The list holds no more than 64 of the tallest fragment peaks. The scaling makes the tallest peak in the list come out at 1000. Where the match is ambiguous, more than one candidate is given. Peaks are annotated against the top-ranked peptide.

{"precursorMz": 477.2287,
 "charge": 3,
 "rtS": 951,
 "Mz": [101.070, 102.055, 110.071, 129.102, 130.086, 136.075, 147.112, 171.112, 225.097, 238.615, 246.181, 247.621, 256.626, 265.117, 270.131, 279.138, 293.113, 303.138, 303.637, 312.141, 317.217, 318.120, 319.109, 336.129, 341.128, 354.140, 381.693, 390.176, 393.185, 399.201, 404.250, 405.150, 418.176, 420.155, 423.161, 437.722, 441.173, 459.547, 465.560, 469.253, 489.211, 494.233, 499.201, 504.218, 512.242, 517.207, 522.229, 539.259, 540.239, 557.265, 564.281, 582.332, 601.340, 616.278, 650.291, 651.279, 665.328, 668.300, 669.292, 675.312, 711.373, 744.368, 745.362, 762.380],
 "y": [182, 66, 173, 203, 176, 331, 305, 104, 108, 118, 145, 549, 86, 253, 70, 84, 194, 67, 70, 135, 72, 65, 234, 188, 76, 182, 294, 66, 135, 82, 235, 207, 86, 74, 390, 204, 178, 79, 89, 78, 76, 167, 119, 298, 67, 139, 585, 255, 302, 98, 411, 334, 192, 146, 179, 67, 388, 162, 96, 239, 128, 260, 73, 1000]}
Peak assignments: {"101.070": "immonium Q", "102.055": "a1", "110.071": "immonium H", "129.102": "y1-H2O", "130.086": "y1-NH3", "147.112": "y1", "171.112": "internal AV", "225.097": "internal SH", "246.181": "y2", "317.217": "y3", "319.109": "internal C(cam)SA", "336.129": "b3-H2O", "354.140": "b3", "381.693": "y7++", "404.250": "y4", "418.176": "internal C(cam)SAV", "420.155": "internal TC(cam)SA", "423.161": "b4-H2O", "441.173": "b4", "512.242": "a5", "517.207": "internal PTC(cam)SA", "522.229": "b5-H2O", "540.239": "b5", "564.281": "y5", "616.278": "internal PTC(cam)SAV", "650.291": "b6-H2O", "665.328": "y6", "668.300": "b6", "744.368": "y7-H2O", "762.380": "y7"}
Likeliest peptide: ESHSVQPTC(cam)SAVK
Reliability: 99%
Elemental formula: C58H96N18O22S; Calculated monoisotopic mass: 1428.6667 Da; Precursor mass error: -1.7 ppm; Bond coverage: 10 of 12; Precursor neutral mass: 1428.664 Da

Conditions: Experimental condition: run type: standard. Precursors were fragmented using HCD. These are synthetic peptides, not a digest.